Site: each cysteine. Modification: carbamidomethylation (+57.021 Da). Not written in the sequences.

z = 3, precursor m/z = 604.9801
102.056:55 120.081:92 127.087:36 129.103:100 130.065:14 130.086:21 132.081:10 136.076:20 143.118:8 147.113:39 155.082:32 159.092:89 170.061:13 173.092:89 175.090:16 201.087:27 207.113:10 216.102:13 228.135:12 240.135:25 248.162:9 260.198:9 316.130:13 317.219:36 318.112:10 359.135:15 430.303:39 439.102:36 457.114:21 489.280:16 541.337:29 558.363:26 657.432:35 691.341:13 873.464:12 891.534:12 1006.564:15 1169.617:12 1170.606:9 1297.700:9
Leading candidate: AEWEKYDSFVQLGLK, almost certain, 99%
Mods: none
Formula: C85H125N19O25
Theoretical neutral mass: 1811.9094 Da
Precursor error: +5.0 ppm
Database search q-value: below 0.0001
Source protein: Uncharacterized protein (TPHV1_50034, A0A0B7GVQ7)
Position in protein: 430-444
Observed mass: 1811.918 Da
Assignments: 102.056 (immonium E) | 120.081 (immonium F) | 129.103 (y1-H2O) | 130.086 (y1-NH3) | 136.076 (immonium Y) | 147.113 (y1) | 159.092 (immonium W) | 173.092 (a2) | 201.087 (b2) | 228.135 (int. VQ) | 260.198 (y2) | 316.130 (int. EW) | 317.219 (y3) | 430.303 (y4) | 541.337 (y5-NH3) | 558.363 (y5) | 657.432 (y6) | 891.534 (y8) | 1006.564 (y9) | 1169.617 (y10)

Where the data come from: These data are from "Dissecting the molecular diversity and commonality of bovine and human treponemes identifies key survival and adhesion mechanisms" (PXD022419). The sample: material: cell pellet. Digestion: trypsin. Instrument for these spectra: Q Exactive.